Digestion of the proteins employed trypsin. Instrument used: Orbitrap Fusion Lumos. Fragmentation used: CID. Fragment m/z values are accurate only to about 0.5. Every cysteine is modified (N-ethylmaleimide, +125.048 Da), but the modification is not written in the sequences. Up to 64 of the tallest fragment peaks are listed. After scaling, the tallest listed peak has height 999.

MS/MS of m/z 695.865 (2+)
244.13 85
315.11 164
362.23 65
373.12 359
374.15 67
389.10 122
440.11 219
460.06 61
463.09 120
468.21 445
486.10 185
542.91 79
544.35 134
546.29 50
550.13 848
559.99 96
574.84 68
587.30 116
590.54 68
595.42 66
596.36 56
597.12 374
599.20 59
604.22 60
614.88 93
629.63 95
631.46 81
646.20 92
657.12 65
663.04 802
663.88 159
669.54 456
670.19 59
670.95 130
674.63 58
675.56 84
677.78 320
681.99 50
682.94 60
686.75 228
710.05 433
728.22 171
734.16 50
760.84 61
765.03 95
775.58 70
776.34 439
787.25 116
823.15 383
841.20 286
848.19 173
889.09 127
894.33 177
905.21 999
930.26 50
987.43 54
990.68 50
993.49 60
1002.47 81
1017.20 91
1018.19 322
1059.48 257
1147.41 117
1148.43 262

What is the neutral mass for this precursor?
Mass (neutral) 1389.715 Da, computed as (m/z − 1.00728) × 2.

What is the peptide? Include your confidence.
{"ELGWEIISTGGTK": "confident, 99%"}

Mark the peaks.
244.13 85 unknown
315.11 164 unknown
362.23 65 y4
373.12 359 unknown
374.15 67 unknown
389.10 122 y8(2+)
440.11 219 unknown
460.06 61 unknown
463.09 120 y5
468.21 445 unknown
486.10 185 b4
542.91 79 unknown
544.35 134 unknown
546.29 50 y10(2+)
550.13 848 y6
559.99 96 unknown
574.84 68 y11(2+)
587.30 116 unknown
590.54 68 unknown
595.42 66 unknown
596.36 56 unknown
597.12 374 b5-H2O
599.20 59 unknown
604.22 60 unknown
614.88 93 unknown
629.63 95 unknown
631.46 81 y12(2+)
646.20 92 y7-NH3
657.12 65 unknown
663.04 802 y7
663.88 159 y7+i
669.54 456 unknown
670.19 59 unknown
670.95 130 unknown
674.63 58 unknown
675.56 84 unknown
677.78 320 unknown
681.99 50 unknown
682.94 60 unknown
686.75 228 precursor-H2O(2+)
710.05 433 unknown
728.22 171 b6
734.16 50 unknown
760.84 61 unknown
765.03 95 unknown
775.58 70 unknown
776.34 439 y8
787.25 116 unknown
823.15 383 unknown
841.20 286 b7
848.19 173 unknown
889.09 127 unknown
894.33 177 unknown
905.21 999 y9
930.26 50 unknown
987.43 54 unknown
990.68 50 unknown
993.49 60 unknown
1002.47 81 unknown
1017.20 91 unknown
1018.19 322 unknown
1059.48 257 unknown
1147.41 117 unknown
1148.43 262 y11

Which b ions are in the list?
b4, b6 and b7.

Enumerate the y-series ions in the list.
y4, y5, y6, y7, y8, y9, y10, y11 and y12.

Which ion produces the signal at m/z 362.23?
The identity of the m/z 362.23 peak is y4: the last 4 residues (GGTK), charge 1+.

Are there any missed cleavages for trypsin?
Zero.